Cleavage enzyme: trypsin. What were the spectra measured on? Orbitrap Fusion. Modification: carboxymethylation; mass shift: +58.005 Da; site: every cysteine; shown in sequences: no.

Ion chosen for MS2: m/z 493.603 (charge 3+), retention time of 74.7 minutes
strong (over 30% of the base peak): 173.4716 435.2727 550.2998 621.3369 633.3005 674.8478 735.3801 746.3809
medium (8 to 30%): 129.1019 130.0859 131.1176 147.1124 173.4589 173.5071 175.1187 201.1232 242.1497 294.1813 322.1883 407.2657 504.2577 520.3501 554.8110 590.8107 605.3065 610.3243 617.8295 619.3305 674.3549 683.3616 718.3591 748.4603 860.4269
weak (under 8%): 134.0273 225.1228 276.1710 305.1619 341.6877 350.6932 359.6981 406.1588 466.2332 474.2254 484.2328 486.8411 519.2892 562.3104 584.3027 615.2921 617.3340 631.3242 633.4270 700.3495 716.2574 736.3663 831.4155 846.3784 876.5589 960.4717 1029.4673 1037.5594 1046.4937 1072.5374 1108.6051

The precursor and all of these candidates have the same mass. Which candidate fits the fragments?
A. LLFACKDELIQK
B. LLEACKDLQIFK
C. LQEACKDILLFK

Pick C, LQEACKDILLFK. b and y ions with a match: 2 for A, 5 for B and 16 for C.

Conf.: 99%
Marked peaks: {"y1": 147.1124, "y2": 294.1813, "y3": 407.2657, "y4": 520.3501, "y5": 633.4270, "y6": 748.4603, "y7": 876.5589, "y8": 1037.5594, "y8^2": 519.2892, "y9": 1108.6051, "y9^2": 554.8110, "y10^2": 619.3305, "y11^2": 683.3616, "b2": 242.1497, "b7": 846.3784, "b9": 1072.5374, "y1-H2O": 129.1019, "y1-NH3": 130.0859, "y2-H2O": 276.1710, "y10-H2O^2": 610.3243, "y11-H2O^2": 674.3549, "y11-NH3^2": 674.8478, "b2-NH3": 225.1228, "b10-H2O^2": 584.3027}
Another precursor seems to contribute: ARFEELNADLFR (3+), giving y1 175.1187, y2 322.1883, y3 435.2727, b4 504.2577, y4 550.2998, y5 621.3369, b5 633.3005, y6 735.3801, b6 746.3809, b7 860.4269, b9 1046.4937